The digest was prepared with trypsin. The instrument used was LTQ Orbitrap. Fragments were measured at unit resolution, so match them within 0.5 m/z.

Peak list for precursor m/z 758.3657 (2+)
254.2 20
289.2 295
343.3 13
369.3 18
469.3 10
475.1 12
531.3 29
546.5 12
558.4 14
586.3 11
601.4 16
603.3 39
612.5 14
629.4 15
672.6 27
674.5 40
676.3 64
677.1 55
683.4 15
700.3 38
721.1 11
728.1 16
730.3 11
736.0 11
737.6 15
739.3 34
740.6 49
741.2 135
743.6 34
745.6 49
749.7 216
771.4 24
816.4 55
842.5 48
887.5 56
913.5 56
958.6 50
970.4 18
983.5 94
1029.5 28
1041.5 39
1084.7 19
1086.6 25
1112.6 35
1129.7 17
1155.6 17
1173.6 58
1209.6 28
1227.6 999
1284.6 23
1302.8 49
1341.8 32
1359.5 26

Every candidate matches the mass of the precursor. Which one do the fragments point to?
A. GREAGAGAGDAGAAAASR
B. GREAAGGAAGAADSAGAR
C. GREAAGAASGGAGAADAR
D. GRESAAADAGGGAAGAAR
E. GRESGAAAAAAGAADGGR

Candidate E, GRESGAAAAAAGAADGGR. Matching the b and y ions to the spectrum gives 14 for A, 6 for B, 9 for C, 6 for D and 27 for E.

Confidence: very high
Fragment matches: 289.2 y3, 603.3 y7, 674.5 y8, 745.6 y9, 816.4 y10, 887.5 y11, 958.6 y12, 1029.5 y13, 1086.6 y14, 1173.6 y15, 629.4 b7, 700.3 b8, 771.4 b9, 842.5 b10, 913.5 b11, 1041.5 b13, 1112.6 b14, 1227.6 b15, 1341.8 b17, 1155.6 y15-H2O, 469.3 b5-H2O, 1209.6 b15-H2O, 749.7 prec-H2O++